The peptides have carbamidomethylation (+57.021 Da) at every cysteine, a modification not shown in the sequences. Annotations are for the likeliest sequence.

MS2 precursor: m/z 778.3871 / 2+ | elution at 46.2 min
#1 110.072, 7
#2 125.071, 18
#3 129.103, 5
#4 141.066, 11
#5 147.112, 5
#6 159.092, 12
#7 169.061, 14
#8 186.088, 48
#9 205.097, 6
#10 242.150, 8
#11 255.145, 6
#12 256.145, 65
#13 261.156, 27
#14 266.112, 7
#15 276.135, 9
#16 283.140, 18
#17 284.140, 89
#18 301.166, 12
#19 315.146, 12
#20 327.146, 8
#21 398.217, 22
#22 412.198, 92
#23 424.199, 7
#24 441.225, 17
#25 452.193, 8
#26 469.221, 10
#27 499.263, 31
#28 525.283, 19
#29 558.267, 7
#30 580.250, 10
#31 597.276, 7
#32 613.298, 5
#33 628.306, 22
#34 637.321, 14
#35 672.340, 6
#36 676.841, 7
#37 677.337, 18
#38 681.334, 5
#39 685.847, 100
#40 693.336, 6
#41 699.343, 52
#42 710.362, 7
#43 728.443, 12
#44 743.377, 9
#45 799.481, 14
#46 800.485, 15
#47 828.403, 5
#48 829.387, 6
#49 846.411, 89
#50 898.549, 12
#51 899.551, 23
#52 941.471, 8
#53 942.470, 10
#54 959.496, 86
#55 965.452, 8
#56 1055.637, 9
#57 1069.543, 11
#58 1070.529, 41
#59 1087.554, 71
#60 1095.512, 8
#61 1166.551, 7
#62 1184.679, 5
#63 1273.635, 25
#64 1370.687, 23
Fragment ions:
147.112  y1 +K
261.156  y2 +N
398.217  y3 +H
499.263  y4 +T
628.306  y5 +E
699.343  y6 +A
846.411  y7 +F
959.496  y8 +L
1087.554  y9 +Q
1273.635  y10 +W
637.321  y10^2+
1370.687  y11 +P
685.847  y11^2+
186.088  b2 +AN
283.140  b3 +P
469.221  b4 +W
597.276  b5 +Q
710.362  b6 +L
129.103  y1-H2O
681.334  y6-H2O
828.403  y7-H2O
829.387  y7-NH3
942.470  y8-NH3
1069.543  y9-H2O
1070.529  y9-NH3
676.841  y11-H2O^2+
677.337  y11-NH3^2+
169.061  b2-NH3
266.112  b3-NH3
452.193  b4-NH3
580.250  b5-NH3
693.336  b6-NH3
255.145  a3
441.225  a4
256.145  int(PW-CO)
284.140  int(PW)
315.146  int(WQ)
412.198  int(PWQ)
525.283  int(PWQL)
110.072  imm. H
159.092  imm. W
First choice: ANPWQLFAETHNK
P(correct): 99%
Not ruled out: none close
Monoisotopic mass: 1554.7579 Da | Precursor mass error: +1.1 ppm | Bonds covered: 11 of 12 | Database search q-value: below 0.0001 | Protein match: 30S ribosomal protein S1 (rpsA, A0A6L9JGS6) | Protein positions: 351-363 | Species: Photorhabdus laumondii | Stretches of unproven order: A1-N2
Apparently also in the isolation window: AAVEEGVVAGGGVALVR (2+), giving b3 242.150, y8 728.443, y9 799.481, y10 898.549

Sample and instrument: The material is from Photorhabdus laumondii. enzyme=trypsin. Instrument used: Q Exactive.